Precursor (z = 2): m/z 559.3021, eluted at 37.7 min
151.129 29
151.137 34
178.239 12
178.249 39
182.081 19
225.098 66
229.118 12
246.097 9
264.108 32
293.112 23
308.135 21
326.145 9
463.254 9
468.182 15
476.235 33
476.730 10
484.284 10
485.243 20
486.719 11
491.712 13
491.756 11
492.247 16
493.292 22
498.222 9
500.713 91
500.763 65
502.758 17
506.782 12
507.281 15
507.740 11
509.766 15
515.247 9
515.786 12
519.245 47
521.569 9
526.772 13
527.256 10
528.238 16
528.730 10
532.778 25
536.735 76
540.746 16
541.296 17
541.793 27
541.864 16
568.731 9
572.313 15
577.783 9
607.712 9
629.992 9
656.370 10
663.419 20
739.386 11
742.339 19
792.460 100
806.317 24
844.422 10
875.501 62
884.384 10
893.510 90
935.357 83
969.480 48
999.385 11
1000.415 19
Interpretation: SHTEYIIRV
Estimated probability: 0.99
Modified residues: none
Cleavages seen: 6 of 8
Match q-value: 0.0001
Protein: PX domain-containing protein kinase-like protein (PXK, Q7Z7A4)
Observed mass: 1116.590 Da
Order not fixed by the main ion series: Y5-I7
Ions assigned: 663.42 -> y5, 792.46 -> y6, 893.51 -> y7, 515.79 -> y8++, 225.10 -> b2, 326.15 -> b3, 844.42 -> b7, 500.76 -> b8++, 875.50 -> y7-H2O, 506.78 -> y8-H2O++, 308.14 -> b3-H2O, 491.76 -> b8-H2O++, 492.25 -> b8-NH3++, 507.28 -> y8-H2O++ iso1

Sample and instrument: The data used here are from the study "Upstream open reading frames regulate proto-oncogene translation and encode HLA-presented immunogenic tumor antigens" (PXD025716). Origin (species): Homo sapiens. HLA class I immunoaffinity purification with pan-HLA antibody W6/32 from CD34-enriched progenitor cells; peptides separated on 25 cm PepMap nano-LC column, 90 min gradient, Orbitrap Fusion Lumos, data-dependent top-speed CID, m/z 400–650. Experimental condition: material: CD34-enriched hematopoietic progenitor cells from mobilized blood; clinical group: benign (no hematological malignancy); extract: HLA class I peptides (W6/32 immunoaffinity); method: nano-LC-MS/MS, Orbitrap Fusion Lumos, CID, positive. No protease was used to prepare these peptides. The data were collected using CID fragmentation.